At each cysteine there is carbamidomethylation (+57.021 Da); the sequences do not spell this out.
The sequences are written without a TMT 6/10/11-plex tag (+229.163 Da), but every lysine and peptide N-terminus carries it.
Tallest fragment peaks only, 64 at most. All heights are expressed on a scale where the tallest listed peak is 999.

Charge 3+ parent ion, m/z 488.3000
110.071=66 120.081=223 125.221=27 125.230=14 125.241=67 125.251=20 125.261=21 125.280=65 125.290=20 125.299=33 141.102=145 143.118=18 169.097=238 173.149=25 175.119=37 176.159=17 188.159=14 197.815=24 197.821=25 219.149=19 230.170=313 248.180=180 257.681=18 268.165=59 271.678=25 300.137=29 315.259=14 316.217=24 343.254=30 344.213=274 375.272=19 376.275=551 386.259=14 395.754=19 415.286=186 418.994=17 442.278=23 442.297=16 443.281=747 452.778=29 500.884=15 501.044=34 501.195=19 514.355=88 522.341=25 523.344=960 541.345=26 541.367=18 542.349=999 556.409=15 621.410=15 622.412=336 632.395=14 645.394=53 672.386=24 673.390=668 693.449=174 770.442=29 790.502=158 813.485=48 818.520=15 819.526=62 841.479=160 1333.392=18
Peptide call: NVVMPAVFK - 99%
Elemental formula: C63[13C]8H117N13[15N]2O15S
Calculated mass: 1461.8783 Da
Precursor mass error: -0.1 ppm
Backbone bonds with an ion: 8 of 8
Taxon: Gadus morhua
Measured neutral mass: 1461.878 Da
Order not fixed by the main ion series: none
Fragment annotation: 120.081 imm(F); 141.102 PA-CO internal; 169.097 PA internal; 230.170 whole tag; 268.165 PAV internal; 300.137 MPA internal; 316.217 a1; 344.213 b1; 376.275 y1; 395.754 y5^2+; 415.286 a2; 443.281 b2; 514.355 a3; 523.344 y2; 542.349 b3; 622.412 y3; 645.394 a4; 673.390 b4; 693.449 y4; 770.442 b5; 790.502 y5; 813.485 a6; 841.479 b6

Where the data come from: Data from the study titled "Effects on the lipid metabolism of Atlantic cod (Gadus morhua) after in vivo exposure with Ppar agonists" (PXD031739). Sample organism: Gadus morhua. Juvenile male Atlantic cod were injected with the Ppar agonists WY-14,643 or GW501516 at low and high dose, or with solvent control. Liver proteomics with TMT 10-plex labelling was used to study effects on lipid metabolism. Conditions of this sample: material: liver. The proteins had been digested by trypsin. Fragment spectra were generated by HCD and measured on Q Exactive.